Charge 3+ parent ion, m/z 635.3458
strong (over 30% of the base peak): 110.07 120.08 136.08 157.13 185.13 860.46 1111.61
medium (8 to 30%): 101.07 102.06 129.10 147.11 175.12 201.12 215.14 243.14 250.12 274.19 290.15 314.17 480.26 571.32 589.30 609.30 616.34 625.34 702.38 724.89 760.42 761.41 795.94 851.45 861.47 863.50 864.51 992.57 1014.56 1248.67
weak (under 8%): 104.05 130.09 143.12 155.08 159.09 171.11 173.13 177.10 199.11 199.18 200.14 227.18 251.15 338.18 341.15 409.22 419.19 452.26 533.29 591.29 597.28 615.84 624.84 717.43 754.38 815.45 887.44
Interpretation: ALEAASLHPAQLLGIEDR 99%
Theoretical neutral mass: 1903.0163 Da; Precursor mass error: -0.4 ppm; Explained intensity: 66%; Backbone bonds with an ion: 12 of 17; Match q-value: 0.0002; Taxon: Gallus gallus; Measured neutral mass: 1903.016 Da
Peak labels: a2+ 157.13; y10+ 1111.61; b2+ 185.13; y16++ 860.46; imm. H 110.07; y5+ 589.30; y1+ 175.12; y15++ 795.94; y6+ 702.38; imm. Q 101.07; y14++ 760.42; y16-H2O++ 851.45; b3+ 314.17; imm. E 102.06; y13++ 724.89; y9+ 1014.56; y11+ 1248.67; y11++ M+1 625.34; internal-LE-CO 215.14; internal-SL 201.12; y2+ 290.15; y11-H2O++ M+1 616.34; internal-LE 243.14; y11-H2O++ 615.84; y11++ 624.84; internal-LL-CO 199.18; internal-ASLH 409.22; internal-LG-CO 143.12; internal-LH 251.15; internal-LG 171.11; internal-SL-CO 173.13; internal-SLH 338.18; y3+ 419.19; internal-LL 227.18

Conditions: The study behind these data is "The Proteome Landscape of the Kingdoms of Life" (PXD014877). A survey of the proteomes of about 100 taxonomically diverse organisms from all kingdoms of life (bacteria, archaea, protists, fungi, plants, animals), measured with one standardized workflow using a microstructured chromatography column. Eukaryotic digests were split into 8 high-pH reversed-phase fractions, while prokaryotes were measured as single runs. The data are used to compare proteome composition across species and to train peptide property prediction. Recorded for this sample: organism: Gallus gallus; fraction: high-pH fraction 7. For digestion, trypsin was used. Fragmentation: HCD; instrument: Q Exactive.